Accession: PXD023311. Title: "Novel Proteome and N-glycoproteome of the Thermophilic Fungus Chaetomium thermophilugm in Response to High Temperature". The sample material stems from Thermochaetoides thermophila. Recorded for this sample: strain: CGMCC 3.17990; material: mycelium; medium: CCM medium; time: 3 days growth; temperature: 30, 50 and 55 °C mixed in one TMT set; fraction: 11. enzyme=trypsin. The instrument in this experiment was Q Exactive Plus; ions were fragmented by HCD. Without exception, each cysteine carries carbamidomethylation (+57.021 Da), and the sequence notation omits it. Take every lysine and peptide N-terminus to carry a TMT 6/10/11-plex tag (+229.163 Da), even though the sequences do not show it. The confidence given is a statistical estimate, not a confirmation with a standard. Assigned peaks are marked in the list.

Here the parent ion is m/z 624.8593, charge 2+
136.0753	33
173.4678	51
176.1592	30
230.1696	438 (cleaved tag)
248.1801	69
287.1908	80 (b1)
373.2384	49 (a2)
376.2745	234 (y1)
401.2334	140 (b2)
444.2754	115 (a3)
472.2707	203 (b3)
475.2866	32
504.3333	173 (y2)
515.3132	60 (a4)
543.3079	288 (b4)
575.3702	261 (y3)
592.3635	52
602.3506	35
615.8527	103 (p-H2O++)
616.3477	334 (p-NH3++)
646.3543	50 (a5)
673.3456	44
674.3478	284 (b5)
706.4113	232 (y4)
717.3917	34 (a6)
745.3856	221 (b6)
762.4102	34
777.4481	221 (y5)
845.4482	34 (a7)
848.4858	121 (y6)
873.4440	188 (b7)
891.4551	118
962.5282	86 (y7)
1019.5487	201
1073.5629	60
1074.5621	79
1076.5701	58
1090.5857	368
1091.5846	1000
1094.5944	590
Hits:
1. GNAAMAQK 0.99
Calculated mass: 1247.7062 Da
Explained intensity: 58%
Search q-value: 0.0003
Taxon: Chaetomium thermophilum
Residues whose order the peaks leave open: none